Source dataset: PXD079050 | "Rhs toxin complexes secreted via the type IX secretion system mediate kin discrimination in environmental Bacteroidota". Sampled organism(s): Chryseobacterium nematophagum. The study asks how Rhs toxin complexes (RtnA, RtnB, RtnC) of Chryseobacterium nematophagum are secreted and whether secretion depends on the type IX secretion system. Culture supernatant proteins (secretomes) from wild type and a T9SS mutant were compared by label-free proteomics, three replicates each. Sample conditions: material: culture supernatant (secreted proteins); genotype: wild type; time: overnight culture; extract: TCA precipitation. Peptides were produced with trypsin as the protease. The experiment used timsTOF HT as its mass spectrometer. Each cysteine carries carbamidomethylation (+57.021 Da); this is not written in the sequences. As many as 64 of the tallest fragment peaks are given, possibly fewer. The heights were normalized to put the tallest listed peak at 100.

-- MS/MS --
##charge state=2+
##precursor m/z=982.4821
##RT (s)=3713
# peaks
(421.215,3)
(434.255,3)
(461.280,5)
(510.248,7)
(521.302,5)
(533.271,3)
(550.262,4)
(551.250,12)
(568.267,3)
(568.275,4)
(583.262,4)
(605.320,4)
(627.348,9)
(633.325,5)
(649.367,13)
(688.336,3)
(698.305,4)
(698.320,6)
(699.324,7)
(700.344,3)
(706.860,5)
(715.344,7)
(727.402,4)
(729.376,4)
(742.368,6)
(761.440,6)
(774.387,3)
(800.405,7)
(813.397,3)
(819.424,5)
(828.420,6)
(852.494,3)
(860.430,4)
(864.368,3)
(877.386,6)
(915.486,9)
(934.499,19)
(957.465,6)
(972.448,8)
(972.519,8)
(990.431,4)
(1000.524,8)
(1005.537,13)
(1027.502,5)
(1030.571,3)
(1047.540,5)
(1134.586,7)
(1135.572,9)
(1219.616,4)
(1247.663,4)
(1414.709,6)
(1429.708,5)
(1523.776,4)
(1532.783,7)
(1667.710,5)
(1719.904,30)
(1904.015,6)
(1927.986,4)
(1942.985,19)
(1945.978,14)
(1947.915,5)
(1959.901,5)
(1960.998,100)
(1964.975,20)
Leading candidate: Q[Deamidated]NPVEFIEAGDIGAAVGFK selected as M+1 - 60%; QN[Deamidated]PVEFIEAGDIGAAVGFK selected as M+1 - 25%
Source protein: Elongation factor G (fusA, A0A3M7LG00); Protein positions: 375-393; Taxon: Chryseobacterium nematophagum; Precursor neutral mass: 1962.950 Da (M+1 peak)
Peak labels, assuming the first:
649.367 → y7
934.499 → y10
1005.537 → y11
1134.586 → y12
1247.663 → y13
1523.776 → y15
1719.904 → y17
551.250 → b5-H2O
698.320 → b6-H2O
699.324 → b6-H2O iso1